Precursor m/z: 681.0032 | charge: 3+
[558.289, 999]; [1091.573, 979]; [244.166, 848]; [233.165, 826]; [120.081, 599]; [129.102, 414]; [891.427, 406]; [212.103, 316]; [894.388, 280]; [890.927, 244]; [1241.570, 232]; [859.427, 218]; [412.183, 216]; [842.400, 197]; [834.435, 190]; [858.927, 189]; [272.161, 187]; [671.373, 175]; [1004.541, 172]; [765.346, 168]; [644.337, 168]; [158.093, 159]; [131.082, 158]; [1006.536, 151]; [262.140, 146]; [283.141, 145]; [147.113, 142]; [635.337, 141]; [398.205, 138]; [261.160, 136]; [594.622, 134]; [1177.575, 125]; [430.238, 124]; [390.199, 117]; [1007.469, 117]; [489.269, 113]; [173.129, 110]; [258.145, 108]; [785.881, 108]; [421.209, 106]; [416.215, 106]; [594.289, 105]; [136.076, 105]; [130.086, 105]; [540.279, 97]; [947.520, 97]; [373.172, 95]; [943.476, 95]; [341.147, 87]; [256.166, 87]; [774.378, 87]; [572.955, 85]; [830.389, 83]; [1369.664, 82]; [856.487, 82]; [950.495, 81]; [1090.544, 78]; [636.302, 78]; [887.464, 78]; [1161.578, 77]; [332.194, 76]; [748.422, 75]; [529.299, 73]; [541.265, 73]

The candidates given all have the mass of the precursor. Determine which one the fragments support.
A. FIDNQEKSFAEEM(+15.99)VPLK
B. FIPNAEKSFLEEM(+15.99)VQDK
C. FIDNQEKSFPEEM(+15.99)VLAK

FIPNAEKSFLEEM(+15.99)VQDK, labeled B.

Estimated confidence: 0.99
Fragment ions:
imm F 120.081
y1-H2O 129.102
y1-NH3 130.086
y1 147.113
a2 233.165
b2 261.160
y2 262.140
PNA internal 283.141
y3-NH3 373.172
y3 390.199
PNAE internal 412.183
AEKS internal 416.215
y4 489.269
PNAEK internal 540.279
y15³⁺ 594.289
y15³⁺ 13C 594.622
y5 636.302
y6 765.346
y7-CH4SO 830.389
y14²⁺ 842.400
y15-CH4SO²⁺ 858.927
y15-CH4SO²⁺ 13C 859.427
b8 887.464
y15²⁺ 890.927
y15²⁺ 13C 891.427
y7 894.388
y8-CH4SO 943.476
y8 1007.469
y9-CH4SO 1090.544
y10-CH4SO 1177.575
y10 1241.570
y11 1369.664